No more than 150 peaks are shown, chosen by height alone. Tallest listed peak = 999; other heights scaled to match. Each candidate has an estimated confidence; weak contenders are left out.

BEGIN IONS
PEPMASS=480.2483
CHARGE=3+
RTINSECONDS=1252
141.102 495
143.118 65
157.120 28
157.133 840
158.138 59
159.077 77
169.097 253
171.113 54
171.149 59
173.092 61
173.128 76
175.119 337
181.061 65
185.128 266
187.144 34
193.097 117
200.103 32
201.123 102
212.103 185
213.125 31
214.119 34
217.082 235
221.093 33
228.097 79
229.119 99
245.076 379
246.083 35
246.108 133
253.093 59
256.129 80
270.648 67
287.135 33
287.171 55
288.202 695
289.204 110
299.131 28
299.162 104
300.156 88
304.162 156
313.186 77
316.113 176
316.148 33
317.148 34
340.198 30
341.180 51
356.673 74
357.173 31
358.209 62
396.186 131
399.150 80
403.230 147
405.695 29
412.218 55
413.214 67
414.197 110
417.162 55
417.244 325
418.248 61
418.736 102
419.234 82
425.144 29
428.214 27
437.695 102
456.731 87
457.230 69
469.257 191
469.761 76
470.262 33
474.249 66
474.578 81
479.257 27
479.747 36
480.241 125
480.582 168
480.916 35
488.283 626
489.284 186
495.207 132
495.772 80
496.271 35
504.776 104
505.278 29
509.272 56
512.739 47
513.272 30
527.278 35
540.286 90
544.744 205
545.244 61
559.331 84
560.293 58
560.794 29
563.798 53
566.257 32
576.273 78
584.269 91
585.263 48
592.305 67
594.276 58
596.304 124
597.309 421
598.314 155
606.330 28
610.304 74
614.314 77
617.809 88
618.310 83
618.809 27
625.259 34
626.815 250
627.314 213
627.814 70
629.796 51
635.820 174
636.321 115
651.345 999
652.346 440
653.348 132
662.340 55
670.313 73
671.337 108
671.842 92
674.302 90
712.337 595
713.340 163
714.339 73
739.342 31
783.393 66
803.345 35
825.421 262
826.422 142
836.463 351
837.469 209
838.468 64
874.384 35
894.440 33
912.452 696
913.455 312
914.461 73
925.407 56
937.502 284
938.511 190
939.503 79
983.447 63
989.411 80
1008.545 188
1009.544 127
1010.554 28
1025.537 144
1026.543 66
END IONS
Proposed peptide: PASGTISLDGHDIR, probability 0.99
Mods: none | Formula: C60H99N19O22 | Calculated monoisotopic mass: 1437.7212 Da | Bond coverage: 13 of 13 | Source protein: ATP-binding cassette sub-family B member 10, mitochondrial (ABCB10, Q9NRK6) | Position in protein: 546-559
Fragment annotation:
| m/z | ion |
|---|---|
| 141.10 | a2 |
| 159.08 | int. AS |
| 169.10 | b2 |
| 173.13 | int. IS-CO |
| 175.12 | y1 |
| 201.12 | int. IS |
| 228.10 | int. SGT-H2O |
| 229.12 | int. LD |
| 246.11 | int. SGT |
| 253.09 | int. HD |
| 256.13 | b3 |
| 270.65 | y4(2+) |
| 288.20 | y2 |
| 289.20 | y2 13C |
| 299.16 | y5(2+) |
| 316.15 | int. SLD |
| 356.67 | y6(2+) |
| 357.17 | y6(2+) 13C |
| 396.19 | b5-H2O |
| 403.23 | y3 |
| 413.21 | y7(2+) |
| 414.20 | b5 |
| 425.14 | int. DGHD |
| 456.73 | y8(2+) |
| 457.23 | y8(2+) 13C |
| 474.25 | prec-H2O(3+) |
| 509.27 | b6-H2O |
| 513.27 | y9(2+) |
| 527.28 | b6 |
| 540.29 | y4 |
| 563.80 | y10(2+) |
| 576.27 | b12(2+) |
| 592.31 | y11(2+) |
| 596.30 | b7-H2O |
| 597.31 | y5 |
| 598.31 | y5 13C |
| 614.31 | b7 |
| 626.82 | y12-H2O(2+) |
| 627.31 | y12-H2O(2+) 13C |
| 627.81 | y12-H2O(2+) 13C2 |
| 635.82 | y12(2+) |
| 636.32 | y12(2+) 13C |
| 662.34 | y13-H2O(2+) |
| 671.34 | y13(2+) |
| 671.84 | y13(2+) 13C |
| 712.34 | y6 |
| 713.34 | y6 13C |
| 714.34 | y6 13C2 |
| 825.42 | y7 |
| 826.42 | y7 13C |
| 894.44 | y8-H2O |
| 912.45 | y8 |
| 913.46 | y8 13C |
| 914.46 | y8 13C2 |
| 1025.54 | y9 |
| 1026.54 | y9 13C |

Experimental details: The sample originates from Homo sapiens. Precursors were fragmented using HCD.